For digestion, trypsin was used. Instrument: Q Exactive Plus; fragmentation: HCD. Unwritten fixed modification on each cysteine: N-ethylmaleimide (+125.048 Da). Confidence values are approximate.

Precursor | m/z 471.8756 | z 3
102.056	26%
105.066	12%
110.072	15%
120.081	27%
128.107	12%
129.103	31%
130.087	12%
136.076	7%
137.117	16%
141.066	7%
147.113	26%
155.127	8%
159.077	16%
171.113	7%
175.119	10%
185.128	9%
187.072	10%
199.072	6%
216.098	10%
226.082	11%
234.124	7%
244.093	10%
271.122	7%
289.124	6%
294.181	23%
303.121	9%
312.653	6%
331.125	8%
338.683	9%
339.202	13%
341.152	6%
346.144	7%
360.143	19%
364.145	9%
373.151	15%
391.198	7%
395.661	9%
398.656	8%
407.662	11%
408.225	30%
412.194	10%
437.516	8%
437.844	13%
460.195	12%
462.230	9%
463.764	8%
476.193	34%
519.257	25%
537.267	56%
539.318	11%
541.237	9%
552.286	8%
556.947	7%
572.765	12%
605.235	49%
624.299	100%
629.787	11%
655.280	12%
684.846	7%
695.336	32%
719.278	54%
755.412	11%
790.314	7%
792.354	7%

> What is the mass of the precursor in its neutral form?
Taking the proton mass 1.00728 off the m/z and then multiplying by 3 gives 1412.605 Da.

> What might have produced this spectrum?
M(ox)RGDENASENFK 0.99

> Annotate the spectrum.
624.299 y5, 537.267 y4, 719.278 b6, 605.235 b5, 476.193 b4, 695.336 y6, 129.103 y1-H2O, 408.225 y3, 120.081 F immonium, 102.056 E immonium, 147.113 y1, 519.257 y4-H2O, 294.181 y2, 360.143 b6(2+), 159.077 internal AS, 130.087 y1-NH3, 655.280 b6-CH4SO, 226.082 internal EN-H2O, 244.093 internal EN, 216.098 internal EN-CO, 412.194 b4-CH4SO, 395.661 b7(2+), 303.121 b5(2+), 541.237 b5-CH4SO, 331.125 internal SEN, 141.066 internal AS-H2O, 790.314 b7, 792.354 y7-NH3, 391.198 y3-NH3, 312.653 y5(2+)

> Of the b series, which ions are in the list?
b4, b5, b6 and b7.

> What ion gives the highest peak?
m/z 624.299 represents y5, namely the last 5 residues (SENFK), charge 1+.